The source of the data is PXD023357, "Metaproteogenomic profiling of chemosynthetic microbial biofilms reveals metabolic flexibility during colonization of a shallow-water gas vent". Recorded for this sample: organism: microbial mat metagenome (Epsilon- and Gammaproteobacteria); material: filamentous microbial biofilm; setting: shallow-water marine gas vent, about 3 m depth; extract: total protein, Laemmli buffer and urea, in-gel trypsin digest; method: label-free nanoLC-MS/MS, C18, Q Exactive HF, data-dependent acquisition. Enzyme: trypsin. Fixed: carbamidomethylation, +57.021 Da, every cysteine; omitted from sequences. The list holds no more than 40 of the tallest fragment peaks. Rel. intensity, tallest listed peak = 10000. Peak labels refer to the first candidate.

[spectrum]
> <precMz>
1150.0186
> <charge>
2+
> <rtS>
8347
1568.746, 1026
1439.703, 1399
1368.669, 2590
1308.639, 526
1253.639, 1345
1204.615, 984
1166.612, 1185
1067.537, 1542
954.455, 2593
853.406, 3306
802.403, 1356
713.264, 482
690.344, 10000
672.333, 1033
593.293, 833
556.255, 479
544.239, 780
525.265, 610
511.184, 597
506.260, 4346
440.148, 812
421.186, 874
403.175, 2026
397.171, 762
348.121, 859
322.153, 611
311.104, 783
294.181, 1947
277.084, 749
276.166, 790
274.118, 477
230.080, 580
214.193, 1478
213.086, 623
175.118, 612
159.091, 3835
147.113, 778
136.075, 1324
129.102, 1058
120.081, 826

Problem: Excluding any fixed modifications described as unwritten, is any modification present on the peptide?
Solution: Yes: oxidation on M5 and deamidation on N8.

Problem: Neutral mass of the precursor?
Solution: Result 2298.023 Da; calc: (m/z − 1.00728) × 2.

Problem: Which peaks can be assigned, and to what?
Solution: y1 (147.113), y2 (294.181), y4 (506.260), y5 (593.293), y6 (690.344), y7 (853.406), y8 (954.455), y9 (1067.537), y10 (1166.612), y11 (1253.639), y12 (1368.669), y13 (1439.703), y14 (1568.746), b3 (421.186), y1-H2O (129.102), y6-H2O (672.333), y9-H2O^2 (525.265), b3-H2O (403.175), int. PD (213.086), int. SW (274.118), int. M(ox)E (277.084), int. YM(ox) (311.104), int. M(ox)EA (348.121), int. PSPD (397.171), int. YM(ox)E (440.148), int. YM(ox)EA (511.184), int. PSPDF (544.239), imm F (120.081), imm Y (136.075), imm W (159.091)

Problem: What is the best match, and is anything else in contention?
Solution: FSWYM(ox)EAN(deam)SVITYPSPDFK (very strong, 99%)

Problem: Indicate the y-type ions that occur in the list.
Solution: y1, y2, y4, y5, y6, y7, y8, y9, y10, y11, y12, y13 and y14.

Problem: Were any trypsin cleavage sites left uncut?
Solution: No.

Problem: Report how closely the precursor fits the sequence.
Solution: Since the calculated m/z is 1150.0168, the error works out to +1.5 ppm.